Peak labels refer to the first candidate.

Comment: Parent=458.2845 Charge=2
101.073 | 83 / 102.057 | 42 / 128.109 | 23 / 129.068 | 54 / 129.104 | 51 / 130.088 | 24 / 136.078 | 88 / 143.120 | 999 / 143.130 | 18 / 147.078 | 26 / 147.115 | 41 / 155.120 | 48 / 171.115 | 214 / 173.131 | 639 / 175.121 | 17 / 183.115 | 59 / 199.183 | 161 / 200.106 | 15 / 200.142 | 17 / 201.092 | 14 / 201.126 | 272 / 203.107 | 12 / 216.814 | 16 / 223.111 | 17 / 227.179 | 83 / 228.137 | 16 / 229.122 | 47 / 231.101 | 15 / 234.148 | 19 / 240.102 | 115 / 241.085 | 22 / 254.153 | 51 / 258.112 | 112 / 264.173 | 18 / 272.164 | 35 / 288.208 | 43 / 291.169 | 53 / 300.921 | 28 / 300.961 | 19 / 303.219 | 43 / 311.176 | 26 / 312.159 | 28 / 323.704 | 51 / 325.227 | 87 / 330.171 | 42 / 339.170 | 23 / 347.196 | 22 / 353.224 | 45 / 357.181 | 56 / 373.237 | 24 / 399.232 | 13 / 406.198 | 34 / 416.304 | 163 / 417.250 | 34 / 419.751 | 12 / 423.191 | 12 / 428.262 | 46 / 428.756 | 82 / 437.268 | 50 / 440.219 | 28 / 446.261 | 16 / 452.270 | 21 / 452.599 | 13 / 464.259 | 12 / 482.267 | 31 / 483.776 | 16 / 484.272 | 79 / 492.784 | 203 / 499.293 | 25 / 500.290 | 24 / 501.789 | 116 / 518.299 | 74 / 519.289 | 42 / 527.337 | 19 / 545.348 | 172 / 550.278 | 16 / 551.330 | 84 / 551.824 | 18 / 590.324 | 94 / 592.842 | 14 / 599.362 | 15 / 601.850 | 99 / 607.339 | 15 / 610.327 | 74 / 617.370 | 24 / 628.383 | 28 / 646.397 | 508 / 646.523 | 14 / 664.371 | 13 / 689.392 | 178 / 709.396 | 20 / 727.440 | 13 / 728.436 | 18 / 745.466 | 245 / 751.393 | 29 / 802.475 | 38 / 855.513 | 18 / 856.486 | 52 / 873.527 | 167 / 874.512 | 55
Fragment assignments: 147.12 y1; 234.15 y2; 291.17 y3; 406.20 y4; 519.29 y5; 590.32 y6; 689.39 y7; 802.48 y8; 227.18 b2; 129.10 y1-H2O; 130.09 y1-NH3; 199.18 a2
Best match: ILVAIDGSK, probability 0.90
Elemental formula: C41H74N10O13
Mass error: +11.7 ppm
Bonds covered: 8 of 8
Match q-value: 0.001
Protein's organism: Brochothrix thermosphacta
Residues whose order the peaks leave open: none
Apparently also in the isolation window: GLTVEQVTELRK, charge 3, m/z 458.27; its peaks: 171.12 b2; 272.16 b3; 303.22 y2; 416.30 y3; 545.35 y4; 646.40 y5; 745.47 y6; 873.53 y7

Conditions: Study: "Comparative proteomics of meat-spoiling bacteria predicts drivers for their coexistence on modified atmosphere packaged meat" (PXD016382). Conditions of this sample: material: bacterial cells; medium: meat simulation medium; time: exponential growth phase. Enzyme used for proteolysis: trypsin. Acquired on Q Exactive HF-X with HCD.